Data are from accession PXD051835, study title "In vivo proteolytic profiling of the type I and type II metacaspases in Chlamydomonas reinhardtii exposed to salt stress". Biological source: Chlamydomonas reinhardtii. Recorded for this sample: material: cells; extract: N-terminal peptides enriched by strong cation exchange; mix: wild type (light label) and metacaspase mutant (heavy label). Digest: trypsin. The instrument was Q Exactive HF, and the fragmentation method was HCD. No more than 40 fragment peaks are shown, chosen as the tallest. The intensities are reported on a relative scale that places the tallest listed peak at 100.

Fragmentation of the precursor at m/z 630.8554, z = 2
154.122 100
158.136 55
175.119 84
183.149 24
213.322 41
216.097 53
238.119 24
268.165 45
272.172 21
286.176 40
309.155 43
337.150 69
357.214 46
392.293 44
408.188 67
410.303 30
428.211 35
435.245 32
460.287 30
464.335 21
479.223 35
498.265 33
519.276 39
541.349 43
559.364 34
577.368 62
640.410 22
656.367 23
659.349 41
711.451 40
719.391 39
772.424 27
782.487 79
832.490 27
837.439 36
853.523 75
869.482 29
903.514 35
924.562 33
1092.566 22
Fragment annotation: 175.119 is y1 | 272.172 is y2 | 541.349 is y5 | 640.410 is y6 | 711.451 is y7 | 782.487 is y8 | 853.523 is y9 | 924.562 is y10 | 337.150 is b4 | 408.188 is b5 | 479.223 is b6 | 238.119 is a3 | 309.155 is a4
Candidates, best first:
1. (pyro)-QPGAAAAAVGVLPR: 0.99
Modifications: cyclisation to pyroglutamate on the N-terminus
Chemical formula: C56H93N17O16
Monoisotopic mass: 1259.6986 Da
Precursor error: -1.9 ppm
Matched intensity: 38%
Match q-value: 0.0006
Protein match: Wax synthase domain-containing protein (CHLRE_05g240050v5, A0A2K3DT56)
Residues: 287-300
Organism: Chlamydomonas reinhardtii
Measured neutral mass: 1259.696 Da
Order not shown by the fragments: Q1-A4, G10-L12